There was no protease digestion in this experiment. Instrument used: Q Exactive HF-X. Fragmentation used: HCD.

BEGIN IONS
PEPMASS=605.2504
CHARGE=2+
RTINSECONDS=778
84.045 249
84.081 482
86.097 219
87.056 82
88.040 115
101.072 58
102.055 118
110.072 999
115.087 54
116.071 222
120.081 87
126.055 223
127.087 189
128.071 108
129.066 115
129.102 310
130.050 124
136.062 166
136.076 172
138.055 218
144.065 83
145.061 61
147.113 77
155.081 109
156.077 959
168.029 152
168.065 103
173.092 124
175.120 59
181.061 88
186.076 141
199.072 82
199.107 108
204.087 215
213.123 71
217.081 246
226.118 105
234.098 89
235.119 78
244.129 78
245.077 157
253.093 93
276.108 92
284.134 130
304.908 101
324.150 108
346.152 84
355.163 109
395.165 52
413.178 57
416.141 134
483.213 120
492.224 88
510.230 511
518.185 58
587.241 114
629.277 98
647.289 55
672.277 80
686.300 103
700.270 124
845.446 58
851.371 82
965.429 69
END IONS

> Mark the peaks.
156.077 = y1, 284.134 = y3, 413.178 = y4, 510.230 = y5, 647.289 = y6, 324.150 = y6++, 851.371 = y8, 965.429 = y9, 483.213 = y9++, 245.077 = b2, 416.141 = b4, 700.270 = b6, 395.165 = y4-H2O, 492.224 = y5-H2O, 629.277 = y6-H2O, 88.040 = a1, 217.081 = a2, 672.277 = a6, 101.072 = int GA-CO, 129.066 = int GA, 235.119 = int HP, 355.163 = int PEGA, 84.045 = immonium E-H2O, 87.056 = immonium N, 102.055 = immonium E, 110.072 = immonium H, 120.081 = immonium F

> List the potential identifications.
#1 DENGFHPEGAH	0.99

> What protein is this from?
Pupal cuticle protein Edg-78E (HERILL_LOCUS13163, A0A7R8YZN9), residues 89 to 99; the same sequence is also encoded elsewhere (other genes: 9).